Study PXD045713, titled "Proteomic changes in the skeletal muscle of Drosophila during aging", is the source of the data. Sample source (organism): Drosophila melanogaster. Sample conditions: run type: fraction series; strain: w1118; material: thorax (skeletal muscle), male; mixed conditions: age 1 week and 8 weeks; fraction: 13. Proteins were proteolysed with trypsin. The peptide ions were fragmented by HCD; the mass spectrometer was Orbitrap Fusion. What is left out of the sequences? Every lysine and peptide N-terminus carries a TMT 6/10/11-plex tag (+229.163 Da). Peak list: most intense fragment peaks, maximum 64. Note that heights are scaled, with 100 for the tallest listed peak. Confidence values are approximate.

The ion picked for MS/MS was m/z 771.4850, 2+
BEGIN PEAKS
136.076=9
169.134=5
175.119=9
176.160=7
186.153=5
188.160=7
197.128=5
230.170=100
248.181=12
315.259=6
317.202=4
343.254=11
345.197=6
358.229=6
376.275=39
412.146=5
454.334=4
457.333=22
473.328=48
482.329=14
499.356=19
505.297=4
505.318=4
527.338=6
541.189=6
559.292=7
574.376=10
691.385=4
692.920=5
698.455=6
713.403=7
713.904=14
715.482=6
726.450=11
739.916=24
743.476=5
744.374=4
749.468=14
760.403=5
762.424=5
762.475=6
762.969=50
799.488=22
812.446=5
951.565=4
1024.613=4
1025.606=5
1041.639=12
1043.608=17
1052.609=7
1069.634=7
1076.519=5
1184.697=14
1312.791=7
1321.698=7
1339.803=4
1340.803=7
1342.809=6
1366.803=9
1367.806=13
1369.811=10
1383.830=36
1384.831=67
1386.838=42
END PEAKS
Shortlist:
- LRPFPQTPK, probability 0.99
Modifications: only the fixed ones
Precursor mass error: +3.8 ppm
Bond coverage: 6 of 8
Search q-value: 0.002
Organism: Drosophila melanogaster
Residues the ladder does not order: P3-F4, P5-Q6
Fragment assignments: [(230.170, "intact tag"), (315.259, "a1+"), (343.254, "b1+"), (376.275, "y1+"), (473.328, "y2+"), (482.329, "b2-NH3+"), (499.356, "b2+"), (574.376, "y3+"), (715.482, "a4+"), (726.450, "b4-NH3+"), (743.476, "b4+"), (762.475, "prec-H2O++"), (762.969, "prec-NH3++"), (799.488, "y5+"), (951.565, "b6-NH3+"), (1025.606, "y7-H2O+"), (1041.639, "a7+"), (1043.608, "y7+"), (1052.609, "b7-NH3+"), (1069.634, "b7+")]